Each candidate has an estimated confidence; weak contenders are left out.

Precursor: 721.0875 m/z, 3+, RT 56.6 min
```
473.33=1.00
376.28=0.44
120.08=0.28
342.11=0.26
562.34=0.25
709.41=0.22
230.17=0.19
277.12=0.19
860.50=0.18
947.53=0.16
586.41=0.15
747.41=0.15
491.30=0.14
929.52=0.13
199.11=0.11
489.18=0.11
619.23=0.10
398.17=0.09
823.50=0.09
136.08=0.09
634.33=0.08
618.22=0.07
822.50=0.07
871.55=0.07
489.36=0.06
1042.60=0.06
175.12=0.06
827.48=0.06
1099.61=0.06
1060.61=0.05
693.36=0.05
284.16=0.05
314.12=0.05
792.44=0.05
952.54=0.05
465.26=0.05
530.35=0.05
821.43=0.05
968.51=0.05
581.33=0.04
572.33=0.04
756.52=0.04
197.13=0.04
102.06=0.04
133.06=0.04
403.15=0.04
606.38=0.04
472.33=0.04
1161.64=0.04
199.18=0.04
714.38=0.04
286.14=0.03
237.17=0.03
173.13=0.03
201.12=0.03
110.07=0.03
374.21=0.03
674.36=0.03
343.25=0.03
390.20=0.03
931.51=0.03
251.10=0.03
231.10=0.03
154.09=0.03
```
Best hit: (+229.16)-LMC(+57.02)LLSITEN(+0.98)GLIPK(+229.16), 0.99
Calculated monoisotopic mass: 2160.2304 Da | Mass error: +4.8 ppm | Explained intensity: 47% | Precursor neutral mass: 2160.241 Da
Labelled peaks:
- imm. E, 102.06
- int. LS-CO, 173.13
- int. LS, 201.12
- tag ion, 230.17
- int. TE, 231.10
- y2++, 237.17
- int. N(+0.98)GL, 286.14
- b1, 343.25
- y1, 376.28
- int. TEN(+0.98)G, 403.15
- y2, 473.33
- y3, 586.41
- b3, 634.33
- b4, 747.41
- y5, 756.52
- b5, 860.50
- y6, 871.55
- b6-H2O, 929.52
- b6, 947.53
- b7-H2O, 1042.60
- b7, 1060.61

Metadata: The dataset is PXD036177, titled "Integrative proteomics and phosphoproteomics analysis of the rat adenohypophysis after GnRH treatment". In terms of species, the sample is from Rattus norvegicus. Conditions of this sample: material: adenohypophysis; multiplexed conditions: negative control and GnRH (gonadorelin) treated. Protein digestion was performed with trypsin. The instrument was Q Exactive HF, and the fragmentation method was HCD.